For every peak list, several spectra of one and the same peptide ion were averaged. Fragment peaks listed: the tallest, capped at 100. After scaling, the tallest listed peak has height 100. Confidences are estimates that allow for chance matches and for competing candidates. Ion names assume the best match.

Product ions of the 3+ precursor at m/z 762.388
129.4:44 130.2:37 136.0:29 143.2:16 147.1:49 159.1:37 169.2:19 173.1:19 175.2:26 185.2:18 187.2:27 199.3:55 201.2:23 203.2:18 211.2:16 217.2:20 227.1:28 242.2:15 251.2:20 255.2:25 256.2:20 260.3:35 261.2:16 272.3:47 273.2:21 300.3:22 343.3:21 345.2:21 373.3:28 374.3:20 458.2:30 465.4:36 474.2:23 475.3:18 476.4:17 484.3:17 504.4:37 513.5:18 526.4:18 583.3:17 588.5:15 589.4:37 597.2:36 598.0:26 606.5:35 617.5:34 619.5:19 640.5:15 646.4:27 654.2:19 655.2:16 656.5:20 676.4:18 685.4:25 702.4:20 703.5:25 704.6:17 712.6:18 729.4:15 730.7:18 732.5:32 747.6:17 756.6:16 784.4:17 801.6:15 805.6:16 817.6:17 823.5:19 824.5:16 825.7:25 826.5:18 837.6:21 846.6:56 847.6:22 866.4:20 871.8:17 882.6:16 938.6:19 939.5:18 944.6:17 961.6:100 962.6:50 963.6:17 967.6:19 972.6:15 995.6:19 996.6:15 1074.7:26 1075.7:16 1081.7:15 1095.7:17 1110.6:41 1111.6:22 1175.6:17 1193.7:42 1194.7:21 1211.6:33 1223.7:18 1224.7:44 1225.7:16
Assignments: y1 +K (147.1); y2 +I (260.3); y3 +L (373.3); y3++ (187.2); y4 +M (504.4); y5 +I (617.5); y6 +D (732.5); y7 +N (846.6); y8 +D (961.6); y9 +L (1074.7); y10 +T (1175.6); y10++ (588.5); y14++ (805.6); b4 (465.4); b6 +PN (676.4); b7 +F (823.5); b8 +N(+0.98) (938.6); b9 +G (995.6); b10 +N(+0.98) (1110.6); b11 +T (1211.6); b11++ (606.5); y2-H2O (242.2); b11-H2O (1193.7); a2 (199.3); a3 (300.3); a9 (967.6); prec-H2O+++ (756.6); y7 M+1 (847.6); y8 M+1 (962.6); y9 M+1 (1075.7); b10 M+1 (1111.6); b11-H2O M+1 (1194.7)
Potential peptides:
#1 IITHPNFN(+0.98)GN(+0.98)TLDNDIMLIK [0.80]
#2 IITHPN(+0.98)FN(+0.98)GNTLDNDIMLIK [0.15]
The doubt is over which residue is modified.

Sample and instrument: Biological source: Zea mays. Fragmentation = HCD. MS2 resolution: low (0.5 m/z tolerance).